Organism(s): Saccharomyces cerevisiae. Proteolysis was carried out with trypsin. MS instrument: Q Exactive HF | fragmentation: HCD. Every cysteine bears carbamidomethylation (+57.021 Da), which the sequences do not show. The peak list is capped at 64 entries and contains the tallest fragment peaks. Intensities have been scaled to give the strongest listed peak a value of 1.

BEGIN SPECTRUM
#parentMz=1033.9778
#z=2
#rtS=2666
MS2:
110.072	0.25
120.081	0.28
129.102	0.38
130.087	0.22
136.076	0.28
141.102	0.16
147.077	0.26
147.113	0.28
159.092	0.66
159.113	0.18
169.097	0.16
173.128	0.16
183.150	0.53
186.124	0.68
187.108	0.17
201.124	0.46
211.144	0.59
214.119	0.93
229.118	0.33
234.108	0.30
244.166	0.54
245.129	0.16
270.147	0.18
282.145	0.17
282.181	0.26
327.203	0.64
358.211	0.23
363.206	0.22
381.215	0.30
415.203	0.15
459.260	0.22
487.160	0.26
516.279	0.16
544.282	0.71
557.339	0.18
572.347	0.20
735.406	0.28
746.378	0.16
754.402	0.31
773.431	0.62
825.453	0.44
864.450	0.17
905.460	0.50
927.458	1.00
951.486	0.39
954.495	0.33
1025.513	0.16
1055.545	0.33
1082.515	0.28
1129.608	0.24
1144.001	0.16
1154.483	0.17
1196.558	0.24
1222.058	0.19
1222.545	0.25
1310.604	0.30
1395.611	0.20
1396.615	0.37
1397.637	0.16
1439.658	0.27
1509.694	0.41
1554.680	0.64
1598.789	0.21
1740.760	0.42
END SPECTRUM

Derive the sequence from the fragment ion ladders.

For the precursor at m/z 1033.9778 in charge state 2+, the neutral mass is 2065.941 Da.

y ladder as read from the C-terminus, with water plus a proton (19.018) as the base:
y1 147.113: +128.095 = K
y2 244.166: +97.053 = P
y3 358.211: +114.045 = N
y4 459.260: +101.049 = T
y5 572.347: +113.087 = L/I
y6 735.406: +163.059 = Y
y7 864.450: +129.044 = E
y8 951.486: +87.036 = S
y9 1082.515: +131.029 = M
y10 1196.558: +114.043 = N
y11 1310.604: +114.046 = N
y12 1439.658: +129.054 = E
y13 1554.680: +115.022 = D
y14 1740.760: +186.080 = W
Final y -> MH+: 326.19 = a gap that this step does not resolve

b series | from N-terminus | start H+ (1.007):
b2 214.119: +213.112 = possibly G + R, or N + V (order not shown)
b3 327.203: +113.084 = L/I

Reading, N- to C-terminus: <gap 213.112>LWDENNMSEYLTNPK (unresolved stretches are given as masses). Leu and Ile weigh the same, so both are written L.

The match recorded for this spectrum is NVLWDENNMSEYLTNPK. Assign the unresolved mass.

Gap 213.112 -> NV (213.111)
The peptide's calculated mass is 2065.942 Da.

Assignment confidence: 0.99
Labelled peaks:
ion	m/z
b2+	214.119
a2+	186.124
immonium W	159.092
b3+	327.203
y13+	1554.680
y2+	244.166
y14+	1740.760
y8+	951.486
y1-H2O+	129.102
y11+	1310.604
y9+	1082.515
y1+	147.113
immonium Y	136.076
y6+	735.406
y12+	1439.658
y10+	1196.558
y3+	358.211
y1-NH3+	130.087
y4+	459.260
y5+	572.347
y7+	864.450